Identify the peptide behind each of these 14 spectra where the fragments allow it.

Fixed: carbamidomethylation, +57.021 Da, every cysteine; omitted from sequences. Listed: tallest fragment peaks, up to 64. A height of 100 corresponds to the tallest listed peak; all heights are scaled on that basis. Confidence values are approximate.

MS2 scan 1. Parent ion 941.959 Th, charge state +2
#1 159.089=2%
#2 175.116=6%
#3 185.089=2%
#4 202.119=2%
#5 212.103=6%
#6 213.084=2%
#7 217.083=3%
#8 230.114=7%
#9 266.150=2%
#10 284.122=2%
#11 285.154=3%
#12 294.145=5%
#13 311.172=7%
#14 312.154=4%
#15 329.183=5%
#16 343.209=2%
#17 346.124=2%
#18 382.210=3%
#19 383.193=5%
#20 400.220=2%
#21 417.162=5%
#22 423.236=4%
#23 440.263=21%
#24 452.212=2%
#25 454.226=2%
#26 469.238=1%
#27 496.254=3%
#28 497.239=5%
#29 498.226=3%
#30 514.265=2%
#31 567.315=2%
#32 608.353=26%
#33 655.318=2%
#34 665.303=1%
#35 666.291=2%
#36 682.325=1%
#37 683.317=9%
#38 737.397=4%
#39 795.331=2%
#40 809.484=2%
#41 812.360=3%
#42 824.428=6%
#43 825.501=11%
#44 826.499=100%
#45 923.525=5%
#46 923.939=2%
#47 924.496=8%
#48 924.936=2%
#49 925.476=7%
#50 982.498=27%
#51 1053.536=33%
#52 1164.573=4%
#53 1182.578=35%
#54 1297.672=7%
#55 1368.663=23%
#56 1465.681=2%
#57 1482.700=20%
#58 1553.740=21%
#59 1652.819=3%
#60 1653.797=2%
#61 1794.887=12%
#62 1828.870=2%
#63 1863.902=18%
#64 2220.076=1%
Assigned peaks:
mz,ion
343.209,y3
440.263,y4
608.353,y6
737.397,y7
824.428,y8
925.476,y9
982.498,y10
1053.536,y11
1182.578,y12
1368.663,y13
1482.700,y14
1553.740,y15
1652.819,y16
230.114,b2
329.183,b3
400.220,b4
514.265,b5
423.236,y4-NH3
1164.573,y12-H2O
1465.681,y14-NH3
212.103,b2-H2O
311.172,b3-H2O
312.154,b3-NH3
382.210,b4-H2O
383.193,b4-NH3
496.254,b5-H2O
497.239,b5-NH3
683.317,b6-NH3
812.360,b7-NH3
202.119,a2
217.083,internal SE
266.150,internal PAP
285.154,internal VAN
Sequences that fit:
1. QTVANWEAGTSEPAPPAR at M+1 0.99
Mods: none; Formula: C81H124N24O28; Calculated mass: 1880.9017 Da; Explained intensity: 59%; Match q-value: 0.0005; Order taken from the database: Q1-T2, P13-A14, P16-R18

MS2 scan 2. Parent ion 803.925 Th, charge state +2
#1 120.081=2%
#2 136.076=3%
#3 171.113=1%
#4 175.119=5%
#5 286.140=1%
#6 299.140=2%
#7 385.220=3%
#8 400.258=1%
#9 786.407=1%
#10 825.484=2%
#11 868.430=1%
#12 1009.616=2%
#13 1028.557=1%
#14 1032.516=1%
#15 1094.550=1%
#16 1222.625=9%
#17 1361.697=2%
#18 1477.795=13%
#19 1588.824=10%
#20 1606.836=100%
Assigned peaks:
mz,ion
175.119,y1
868.430,y8
1222.625,y12
1477.795,y14
385.220,b3
1028.557,b10
1361.697,y13-NH3
1606.836,parent
120.081,immonium F
Sequences that fit:
1. EVRPGSLFAAFAGER 0.85
Mods: none; Formula: C72H111N21O21; Calculated mass: 1605.8263 Da; Explained intensity: 84%; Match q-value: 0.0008; Protein match: UDP-N-acetylmuramoyl-tripeptide--D-alanyl-D-alanine ligase (murF1, A0ABY3Z9R9); Order taken from the database: V2-R3, P4-L7, F8-A10, F11-E14

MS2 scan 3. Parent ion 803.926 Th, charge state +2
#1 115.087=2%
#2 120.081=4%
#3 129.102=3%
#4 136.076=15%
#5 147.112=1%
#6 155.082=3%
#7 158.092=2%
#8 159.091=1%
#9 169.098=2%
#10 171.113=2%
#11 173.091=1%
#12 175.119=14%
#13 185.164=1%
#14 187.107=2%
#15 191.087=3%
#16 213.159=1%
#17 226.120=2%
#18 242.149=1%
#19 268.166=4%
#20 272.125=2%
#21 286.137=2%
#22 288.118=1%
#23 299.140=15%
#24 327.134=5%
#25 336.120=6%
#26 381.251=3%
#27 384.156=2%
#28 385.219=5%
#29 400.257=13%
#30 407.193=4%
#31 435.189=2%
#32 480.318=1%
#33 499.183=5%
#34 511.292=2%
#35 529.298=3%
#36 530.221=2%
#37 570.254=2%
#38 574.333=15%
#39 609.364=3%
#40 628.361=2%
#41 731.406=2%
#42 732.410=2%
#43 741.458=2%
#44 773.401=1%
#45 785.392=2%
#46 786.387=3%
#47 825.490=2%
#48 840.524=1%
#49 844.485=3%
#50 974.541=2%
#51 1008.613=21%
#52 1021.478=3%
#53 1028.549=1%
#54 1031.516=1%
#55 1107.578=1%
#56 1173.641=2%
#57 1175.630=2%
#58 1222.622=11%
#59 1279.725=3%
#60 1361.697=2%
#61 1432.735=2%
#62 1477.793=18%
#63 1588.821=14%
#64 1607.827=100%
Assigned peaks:
mz,ion
147.112,y1
400.257,y4
529.298,y5
628.361,y6
741.458,y7
840.524,y8
1008.613,y10
1279.725,y13
327.134,b2
384.156,b3
499.183,b4
129.102,y1-H2O
511.292,y5-H2O
299.140,a2
268.166,internal VPA
272.125,internal GDV
336.120,internal YGD
381.251,internal PAVL
435.189,internal YGDV
480.318,internal PAVLV
609.364,internal PAVLVE
136.076,immonium Y
Sequences that fit:
1. YYGDVPAVLVEPGVK at M+1 0.90
Mods: none; Formula: C76H116N16O22; Calculated mass: 1604.8450 Da; Explained intensity: 31%; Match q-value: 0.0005; Protein match: Type III pantothenate kinase (coaX, A0ABY3Z195); Order taken from the database: P6-A7, P12-V14

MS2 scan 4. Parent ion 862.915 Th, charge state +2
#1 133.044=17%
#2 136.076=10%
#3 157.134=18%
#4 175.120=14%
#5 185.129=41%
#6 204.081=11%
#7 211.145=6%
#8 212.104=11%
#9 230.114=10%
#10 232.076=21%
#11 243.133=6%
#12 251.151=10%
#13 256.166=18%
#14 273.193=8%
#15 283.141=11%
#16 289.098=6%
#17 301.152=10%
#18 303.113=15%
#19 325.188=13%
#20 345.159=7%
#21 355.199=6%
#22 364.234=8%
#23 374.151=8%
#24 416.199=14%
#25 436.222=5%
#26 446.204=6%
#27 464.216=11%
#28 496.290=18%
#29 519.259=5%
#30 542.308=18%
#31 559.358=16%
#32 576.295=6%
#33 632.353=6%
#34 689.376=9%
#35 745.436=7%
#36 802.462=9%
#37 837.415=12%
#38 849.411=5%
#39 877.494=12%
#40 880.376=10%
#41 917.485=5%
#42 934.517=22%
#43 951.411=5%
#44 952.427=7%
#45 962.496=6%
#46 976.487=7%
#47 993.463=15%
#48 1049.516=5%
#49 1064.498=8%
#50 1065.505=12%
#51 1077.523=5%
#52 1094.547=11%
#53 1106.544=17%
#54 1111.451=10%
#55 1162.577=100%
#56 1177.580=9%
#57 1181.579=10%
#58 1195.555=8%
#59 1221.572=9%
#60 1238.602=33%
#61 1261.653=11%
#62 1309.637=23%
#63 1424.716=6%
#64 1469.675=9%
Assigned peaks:
mz,ion
496.290,y4
877.494,y8
934.517,y9
1094.547,y10
1181.579,y11
1238.602,y12
1309.637,y13
1469.675,y14
185.129,b2
256.166,b3
416.199,b4
917.485,y9-NH3
1077.523,y10-NH3
1221.572,y12-NH3
157.134,a2
212.104,internal GPG
289.098,internal CAG
303.113,internal AAC
364.234,internal LHL
374.151,internal AACA
632.353,internal PGNLHL
133.044,immonium C(cam)
Sequences that fit:
1. LAACAGSCGPGNLHLIN 0.99
Mods: only the fixed ones; Formula: C71H117N23O23S2; Calculated mass: 1723.8134 Da; Explained intensity: 40%; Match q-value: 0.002; Protein match: Pyruvate dehydrogenase (Ubiquinone) (poxB, A0ABY3YVT6); Order taken from the database: L1-A2, P10-L13, H14-N17

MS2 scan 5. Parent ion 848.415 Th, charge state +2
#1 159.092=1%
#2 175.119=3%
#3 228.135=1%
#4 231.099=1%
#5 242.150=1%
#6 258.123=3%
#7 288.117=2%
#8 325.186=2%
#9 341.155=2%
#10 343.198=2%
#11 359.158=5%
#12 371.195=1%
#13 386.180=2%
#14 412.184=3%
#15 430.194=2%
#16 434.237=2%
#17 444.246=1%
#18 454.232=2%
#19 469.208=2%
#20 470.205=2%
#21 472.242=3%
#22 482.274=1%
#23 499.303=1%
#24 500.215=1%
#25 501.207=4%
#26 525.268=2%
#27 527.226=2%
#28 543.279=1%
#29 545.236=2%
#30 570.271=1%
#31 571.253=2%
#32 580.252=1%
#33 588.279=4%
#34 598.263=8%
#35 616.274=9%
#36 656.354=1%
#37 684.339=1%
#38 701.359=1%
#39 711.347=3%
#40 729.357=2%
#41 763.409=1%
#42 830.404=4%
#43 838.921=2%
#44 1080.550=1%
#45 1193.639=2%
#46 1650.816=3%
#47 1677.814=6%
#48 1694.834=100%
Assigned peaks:
mz,ion
175.119,y1
499.303,y5
763.409,y7
1080.550,y10
1193.639,y11
386.180,b3
501.207,b4
482.274,y5-NH3
838.921,parent-NH3++
Sequences that fit:
1. NRDDLSMVYTPGVAR at M+2 0.50
2. N(deam)RDDLSMVYTPGVAR at M+1 0.20

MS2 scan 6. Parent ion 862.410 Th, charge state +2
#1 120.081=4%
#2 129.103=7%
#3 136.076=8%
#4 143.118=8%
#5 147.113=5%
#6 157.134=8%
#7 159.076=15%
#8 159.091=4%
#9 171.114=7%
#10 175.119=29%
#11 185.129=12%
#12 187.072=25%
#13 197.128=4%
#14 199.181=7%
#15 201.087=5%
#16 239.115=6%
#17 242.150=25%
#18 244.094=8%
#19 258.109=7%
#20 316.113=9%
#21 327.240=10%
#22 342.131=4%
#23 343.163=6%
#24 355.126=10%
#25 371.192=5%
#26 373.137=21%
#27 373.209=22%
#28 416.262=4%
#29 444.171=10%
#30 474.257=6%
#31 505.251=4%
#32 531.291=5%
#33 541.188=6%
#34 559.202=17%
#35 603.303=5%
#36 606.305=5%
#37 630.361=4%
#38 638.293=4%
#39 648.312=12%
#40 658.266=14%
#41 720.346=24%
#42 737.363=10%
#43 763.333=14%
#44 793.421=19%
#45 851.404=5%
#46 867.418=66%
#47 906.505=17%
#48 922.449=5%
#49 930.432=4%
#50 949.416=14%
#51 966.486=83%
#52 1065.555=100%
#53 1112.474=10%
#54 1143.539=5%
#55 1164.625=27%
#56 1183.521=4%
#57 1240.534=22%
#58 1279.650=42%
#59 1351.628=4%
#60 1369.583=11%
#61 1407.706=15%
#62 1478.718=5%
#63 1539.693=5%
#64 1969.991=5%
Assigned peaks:
mz,ion
175.119,y1
606.305,y5
720.346,y6
867.418,y7
966.486,y8
1065.555,y9
1164.625,y10
1279.650,y11
1407.706,y13
187.072,b2
316.113,b3
373.137,b4
444.171,b5
559.202,b6
658.266,b7
355.126,b4-H2O
541.188,b6-H2O
159.076,a2
143.118,internal AV-CO
171.114,internal AV
201.087,internal AE
244.094,internal GAD
258.109,internal AEG
343.163,internal GADV
120.081,immonium F
Sequences that fit:
1. DAEGADVVVFNTCAVR at M+1 0.99
Mods: only the fixed ones; Formula: C72H115N21O26S; Calculated mass: 1721.8043 Da; Explained intensity: 63%; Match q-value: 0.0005; Protein match: tRNA-2-methylthio-N(6)-dimethylallyladenosine synthase (miaB, A0ABY3YY45); Order taken from the database: D1-A2, T12-V15

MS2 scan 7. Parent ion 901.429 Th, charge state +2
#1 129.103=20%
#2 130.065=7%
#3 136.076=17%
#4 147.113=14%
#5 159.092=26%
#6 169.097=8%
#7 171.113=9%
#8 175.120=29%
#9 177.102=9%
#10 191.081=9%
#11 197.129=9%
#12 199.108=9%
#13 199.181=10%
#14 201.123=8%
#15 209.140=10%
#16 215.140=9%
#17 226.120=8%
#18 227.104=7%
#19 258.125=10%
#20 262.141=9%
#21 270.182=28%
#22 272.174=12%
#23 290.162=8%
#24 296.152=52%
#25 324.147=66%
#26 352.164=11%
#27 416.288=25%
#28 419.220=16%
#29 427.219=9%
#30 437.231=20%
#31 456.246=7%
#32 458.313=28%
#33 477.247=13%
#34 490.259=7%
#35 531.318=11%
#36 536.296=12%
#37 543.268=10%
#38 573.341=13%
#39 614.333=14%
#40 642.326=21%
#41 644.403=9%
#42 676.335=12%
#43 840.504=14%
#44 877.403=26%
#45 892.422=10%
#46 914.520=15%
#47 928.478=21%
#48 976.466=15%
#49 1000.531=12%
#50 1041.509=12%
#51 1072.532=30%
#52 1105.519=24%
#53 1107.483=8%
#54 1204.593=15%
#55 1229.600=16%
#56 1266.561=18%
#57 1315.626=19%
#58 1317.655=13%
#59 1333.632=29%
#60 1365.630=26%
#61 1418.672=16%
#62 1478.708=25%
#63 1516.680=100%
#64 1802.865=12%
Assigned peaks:
mz,ion
147.113,y1
262.141,y2
490.259,y4
676.335,y5
892.422,y7
1266.561,y11
1365.630,y12
1478.708,y13
324.147,b2
437.231,b3
536.296,b4
129.103,y1-H2O
419.220,b3-H2O
296.152,a2
270.182,internal IVG
159.092,immonium W
Sequences that fit:
1. HWIVGTTDTDWDLDK 0.90
Mods: none; Formula: C81H116N20O27; Calculated mass: 1800.8319 Da; Explained intensity: 32%; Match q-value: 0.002; Protein match: Glycerol-3-phosphate dehydrogenase (glpD1, A0ABY3Z5Z3); Order taken from the database: H1-W2, G5-D8, T9-D10, D12-L13

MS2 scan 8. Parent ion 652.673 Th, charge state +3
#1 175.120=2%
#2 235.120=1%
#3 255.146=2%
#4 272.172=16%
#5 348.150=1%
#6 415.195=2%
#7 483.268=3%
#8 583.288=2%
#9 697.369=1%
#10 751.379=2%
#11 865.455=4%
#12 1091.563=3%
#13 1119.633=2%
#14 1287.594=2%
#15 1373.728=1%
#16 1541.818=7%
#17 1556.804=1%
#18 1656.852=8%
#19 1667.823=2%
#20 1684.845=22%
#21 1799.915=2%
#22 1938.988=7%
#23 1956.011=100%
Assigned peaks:
mz,ion
175.120,y1
272.172,y2
697.369,y6
865.455,y8
1373.728,y13
1541.818,y15
1799.915,y17
415.195,b3
583.288,b5
751.379,b7
1091.563,b10
1684.845,b16
255.146,y2-NH3
1667.823,b16-NH3
1656.852,a16
1956.011,parent
Sequences that fit:
1. REEPAPAPSRPAPQAEPR 0.90
Mods: none; Formula: C83H134N28O27; Calculated mass: 1954.9973 Da; Explained intensity: 91%; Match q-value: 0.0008; Protein match: Cell division protein FtsZ (ftsZ, A0ABY3Z883); Order taken from the database: P4-A5, P6-A7, P8-R10, P11-A12, P13-E16

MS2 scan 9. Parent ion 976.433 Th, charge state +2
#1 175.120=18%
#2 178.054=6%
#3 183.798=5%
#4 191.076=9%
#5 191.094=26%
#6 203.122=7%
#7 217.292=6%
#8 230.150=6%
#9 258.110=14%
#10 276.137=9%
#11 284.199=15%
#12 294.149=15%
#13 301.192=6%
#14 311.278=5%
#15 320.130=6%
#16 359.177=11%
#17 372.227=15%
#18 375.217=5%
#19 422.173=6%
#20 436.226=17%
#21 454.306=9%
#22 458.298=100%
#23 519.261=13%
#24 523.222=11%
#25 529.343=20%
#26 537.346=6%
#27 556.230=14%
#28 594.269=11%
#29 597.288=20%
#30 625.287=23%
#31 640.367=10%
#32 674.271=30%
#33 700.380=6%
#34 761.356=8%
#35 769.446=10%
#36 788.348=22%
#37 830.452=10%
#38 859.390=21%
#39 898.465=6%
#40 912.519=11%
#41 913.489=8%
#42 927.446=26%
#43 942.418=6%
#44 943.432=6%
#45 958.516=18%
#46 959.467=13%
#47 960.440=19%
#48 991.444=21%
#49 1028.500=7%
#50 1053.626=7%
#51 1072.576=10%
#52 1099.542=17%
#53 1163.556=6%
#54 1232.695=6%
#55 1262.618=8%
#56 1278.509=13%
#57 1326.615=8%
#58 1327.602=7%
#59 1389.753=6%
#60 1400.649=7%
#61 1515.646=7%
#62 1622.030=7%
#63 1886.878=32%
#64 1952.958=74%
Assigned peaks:
mz,ion
294.149,y2
436.226,y4
991.444,y9
1163.556,y11
1326.615,y12
359.177,b3
625.287,b5
788.348,b6
859.390,b7
960.440,b8
1400.649,b12
1515.646,b13
230.150,y2-CH4SO
301.192,y3-CH4SO
372.227,y4-CH4SO
761.356,y7-H2O
927.446,y9-CH4SO
1028.500,y10-CH4SO
1099.542,y11-CH4SO
942.418,b8-H2O
203.122,a2
597.288,a5
258.110,internal DAA
556.230,internal PDDID
Sequences that fit:
1. MVQEHYATPDDIDAAM(ox)K at M+1 0.85
Mods: oxidation on M16; Formula: C82H127N21O30S2; Calculated mass: 1949.8499 Da; Explained intensity: 35%; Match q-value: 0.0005; Protein match: 3-hydroxybutyryl-CoA dehydrogenase (mmgB1, A0ABY3YV66); Order taken from the database: M1-Q3, E4-H5, P9-I12, M16-K17

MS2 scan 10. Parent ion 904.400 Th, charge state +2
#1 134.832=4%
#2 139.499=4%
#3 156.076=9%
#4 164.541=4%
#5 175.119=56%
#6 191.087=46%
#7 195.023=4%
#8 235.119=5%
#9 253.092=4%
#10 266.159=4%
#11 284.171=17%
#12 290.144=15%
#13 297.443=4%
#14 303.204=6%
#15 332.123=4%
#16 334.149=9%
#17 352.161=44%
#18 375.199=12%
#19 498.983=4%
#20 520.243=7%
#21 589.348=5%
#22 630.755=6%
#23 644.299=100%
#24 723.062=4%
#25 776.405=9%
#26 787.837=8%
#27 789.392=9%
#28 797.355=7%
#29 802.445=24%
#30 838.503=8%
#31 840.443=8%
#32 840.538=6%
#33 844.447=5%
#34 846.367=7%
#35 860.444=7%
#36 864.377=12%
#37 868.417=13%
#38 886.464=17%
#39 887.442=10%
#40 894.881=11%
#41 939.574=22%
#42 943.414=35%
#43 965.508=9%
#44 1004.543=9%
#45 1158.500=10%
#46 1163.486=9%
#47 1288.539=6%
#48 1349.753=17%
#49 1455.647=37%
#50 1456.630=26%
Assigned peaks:
mz,ion
175.119,y1
290.144,y2
644.299,y6
846.367,y8
943.414,y9
1158.500,y11
1455.647,y14
352.161,b3
520.243,b5
864.377,b8
1163.486,b11
787.837,y15-H2O++
334.149,b3-H2O
894.881,parent-H2O++
235.119,internal HP
253.092,internal DH
Sequences that fit:
1. VDHPAESQPSDPAADDR at M+1 0.99
Mods: none; Formula: C73H111N23O31; Calculated mass: 1805.7816 Da; Explained intensity: 51%; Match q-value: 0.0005; Protein match: Pyridoxine/pyridoxamine 5'-phosphate oxidase (pdxH2, A0ABY3Z3U2); Order taken from the database: V1-H3, P4-A5, S7-Q8, S10-D11, P12-D15

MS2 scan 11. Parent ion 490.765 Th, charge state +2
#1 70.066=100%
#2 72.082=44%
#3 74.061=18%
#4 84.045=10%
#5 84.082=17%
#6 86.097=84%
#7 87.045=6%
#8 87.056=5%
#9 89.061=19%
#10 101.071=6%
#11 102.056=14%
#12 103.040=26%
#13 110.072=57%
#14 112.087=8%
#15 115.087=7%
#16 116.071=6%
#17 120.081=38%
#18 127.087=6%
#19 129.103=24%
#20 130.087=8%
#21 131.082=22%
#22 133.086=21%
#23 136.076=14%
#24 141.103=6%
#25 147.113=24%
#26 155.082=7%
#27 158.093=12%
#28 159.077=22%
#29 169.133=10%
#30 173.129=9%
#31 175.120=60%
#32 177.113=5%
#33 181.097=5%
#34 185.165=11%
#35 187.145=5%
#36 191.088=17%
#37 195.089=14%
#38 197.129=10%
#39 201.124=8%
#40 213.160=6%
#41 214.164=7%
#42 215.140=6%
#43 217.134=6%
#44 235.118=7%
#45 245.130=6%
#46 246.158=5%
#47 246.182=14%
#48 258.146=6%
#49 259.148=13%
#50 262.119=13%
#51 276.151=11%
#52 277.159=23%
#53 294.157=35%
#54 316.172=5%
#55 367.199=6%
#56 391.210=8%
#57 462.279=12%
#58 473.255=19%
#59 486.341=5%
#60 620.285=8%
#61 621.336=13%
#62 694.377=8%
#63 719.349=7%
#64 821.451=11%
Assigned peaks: -
Sequences that fit: unassigned

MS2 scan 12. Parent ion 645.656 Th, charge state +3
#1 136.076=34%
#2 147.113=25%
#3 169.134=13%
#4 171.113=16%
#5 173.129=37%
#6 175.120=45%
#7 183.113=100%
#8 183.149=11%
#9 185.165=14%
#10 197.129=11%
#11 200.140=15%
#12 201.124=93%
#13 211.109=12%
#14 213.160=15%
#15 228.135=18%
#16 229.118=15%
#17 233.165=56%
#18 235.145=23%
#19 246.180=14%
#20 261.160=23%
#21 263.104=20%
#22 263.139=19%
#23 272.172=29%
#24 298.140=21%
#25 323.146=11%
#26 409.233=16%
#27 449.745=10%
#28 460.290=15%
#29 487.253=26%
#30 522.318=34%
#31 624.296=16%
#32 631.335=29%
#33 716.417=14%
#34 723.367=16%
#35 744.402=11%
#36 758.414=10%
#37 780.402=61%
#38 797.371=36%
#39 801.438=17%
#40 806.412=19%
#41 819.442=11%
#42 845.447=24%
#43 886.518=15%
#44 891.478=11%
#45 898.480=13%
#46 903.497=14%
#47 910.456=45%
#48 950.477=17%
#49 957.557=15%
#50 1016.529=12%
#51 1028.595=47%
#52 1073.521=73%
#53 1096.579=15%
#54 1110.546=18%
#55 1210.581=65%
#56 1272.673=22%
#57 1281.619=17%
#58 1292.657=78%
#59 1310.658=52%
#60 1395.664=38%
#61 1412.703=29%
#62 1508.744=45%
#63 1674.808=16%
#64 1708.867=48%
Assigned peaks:
mz,ion
147.113,y1
246.180,y2
173.129,y3++
819.442,y8
1310.658,y13
261.160,b2
801.438,y8-H2O
233.165,a2
228.135,internal GAV
Sequences that fit:
1. IFFDTPEGHAVCSGAVVK at M+1 0.60

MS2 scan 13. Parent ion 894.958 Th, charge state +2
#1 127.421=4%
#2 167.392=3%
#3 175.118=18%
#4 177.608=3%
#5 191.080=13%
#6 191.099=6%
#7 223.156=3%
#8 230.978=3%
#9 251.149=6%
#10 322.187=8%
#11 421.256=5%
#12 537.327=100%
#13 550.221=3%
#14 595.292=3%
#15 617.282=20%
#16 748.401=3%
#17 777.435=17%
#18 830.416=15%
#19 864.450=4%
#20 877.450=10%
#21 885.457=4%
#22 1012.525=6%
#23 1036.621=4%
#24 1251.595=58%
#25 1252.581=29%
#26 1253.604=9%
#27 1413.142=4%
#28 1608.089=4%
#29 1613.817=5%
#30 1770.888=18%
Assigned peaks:
mz,ion
175.118,y1
537.327,y4
251.149,b2
322.187,b3
421.256,b4
1251.595,b12
1613.817,b15
617.282,b12-H2O++
223.156,a2
885.457,parent-H2O++
Sequences that fit:
1. IHAVLGCGGDRDPHKR at M+1 0.85
Mods: only the fixed ones; Formula: C74H122N28O22S; Calculated mass: 1786.9009 Da; Explained intensity: 59%; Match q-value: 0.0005; Protein match: UDP-N-acetylmuramoyl-L-alanyl-D-glutamate--2,6-diaminopimelate ligase (murE, A0ABY3ZAI1); Order taken from the database: I1-H2, L5-D12, P13-K15

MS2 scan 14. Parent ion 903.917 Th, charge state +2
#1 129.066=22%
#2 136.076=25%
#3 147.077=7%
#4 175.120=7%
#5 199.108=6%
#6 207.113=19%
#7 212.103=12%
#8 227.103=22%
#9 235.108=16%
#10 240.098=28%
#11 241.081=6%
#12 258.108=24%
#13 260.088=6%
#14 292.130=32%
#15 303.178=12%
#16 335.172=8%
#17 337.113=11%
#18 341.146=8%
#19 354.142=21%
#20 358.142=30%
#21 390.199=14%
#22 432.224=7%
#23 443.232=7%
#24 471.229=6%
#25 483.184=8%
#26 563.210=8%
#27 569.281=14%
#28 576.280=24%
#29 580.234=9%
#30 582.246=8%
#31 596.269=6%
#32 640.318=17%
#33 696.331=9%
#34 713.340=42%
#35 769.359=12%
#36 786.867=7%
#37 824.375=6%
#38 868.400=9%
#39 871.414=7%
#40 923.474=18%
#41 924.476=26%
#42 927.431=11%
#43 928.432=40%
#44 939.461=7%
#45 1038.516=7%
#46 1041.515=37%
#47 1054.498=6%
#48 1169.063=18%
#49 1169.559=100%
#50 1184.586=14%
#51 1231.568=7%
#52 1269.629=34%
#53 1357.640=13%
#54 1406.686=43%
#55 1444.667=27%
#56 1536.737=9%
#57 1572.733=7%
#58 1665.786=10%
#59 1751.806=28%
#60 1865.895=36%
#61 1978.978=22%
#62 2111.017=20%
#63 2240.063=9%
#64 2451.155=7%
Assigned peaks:
mz,ion
390.199,y3
576.280,y4
713.340,y5
923.474,y7
1184.586,y9
235.108,b2
292.130,b3
207.113,a2
136.076,immonium Y
924.476,y7 isotope
Sequences that fit:
1. YAGASGDFNPIHWNEK at M+1 0.65
2. YAGASGDFN(deam)PIHWNEK 0.25
Protein match: Bifunctional enoyl-CoA hydratase/phosphate acetyltransferase (SRIMR7_22195, A0ABY3Z3H2)

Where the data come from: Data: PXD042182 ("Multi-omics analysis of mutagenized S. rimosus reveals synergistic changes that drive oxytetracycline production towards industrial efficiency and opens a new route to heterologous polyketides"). The sample was obtained from Streptomyces rimosus subsp. rimosus. Proteolysis was carried out with trypsin. Analysis was carried out on Q Exactive HF. Fragments with a clear isotope pattern were recalculated as singly charged ions.